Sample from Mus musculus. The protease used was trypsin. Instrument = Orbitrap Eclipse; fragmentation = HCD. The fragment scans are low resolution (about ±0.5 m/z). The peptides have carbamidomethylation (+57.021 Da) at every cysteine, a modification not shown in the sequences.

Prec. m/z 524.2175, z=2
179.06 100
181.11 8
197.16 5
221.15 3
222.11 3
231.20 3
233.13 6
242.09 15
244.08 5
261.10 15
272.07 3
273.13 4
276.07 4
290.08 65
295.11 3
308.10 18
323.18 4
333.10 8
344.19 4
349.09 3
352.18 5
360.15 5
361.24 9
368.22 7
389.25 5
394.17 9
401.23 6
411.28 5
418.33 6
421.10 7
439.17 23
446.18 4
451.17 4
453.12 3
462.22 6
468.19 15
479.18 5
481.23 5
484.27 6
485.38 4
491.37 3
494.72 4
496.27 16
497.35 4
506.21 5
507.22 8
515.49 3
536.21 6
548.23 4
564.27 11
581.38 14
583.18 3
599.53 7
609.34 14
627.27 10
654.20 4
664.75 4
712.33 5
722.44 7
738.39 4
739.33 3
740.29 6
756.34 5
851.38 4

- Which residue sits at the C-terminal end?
  C (cysteine).

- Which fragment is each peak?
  {"179.06": "y_1", "308.10": "y_2", "439.17": "y_3", "242.09": "b_3", "389.25": "b_4", "446.18": "b_5", "609.34": "b_6", "740.29": "b_7", "290.08": "y_2-H2O", "421.10": "y_3-H2O", "851.38": "b_8-H2O", "361.24": "a_4", "712.33": "a_7"}

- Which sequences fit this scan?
  IGAFGYMEC (confidence 0.99)

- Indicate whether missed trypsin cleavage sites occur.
  None.

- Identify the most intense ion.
  Identity of m/z 179.06: y_1 - the last residue (C), charge 1+.

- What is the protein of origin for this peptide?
  Transforming protein RhoA (Rhoa, Q9QUI0), residues 151 to 159.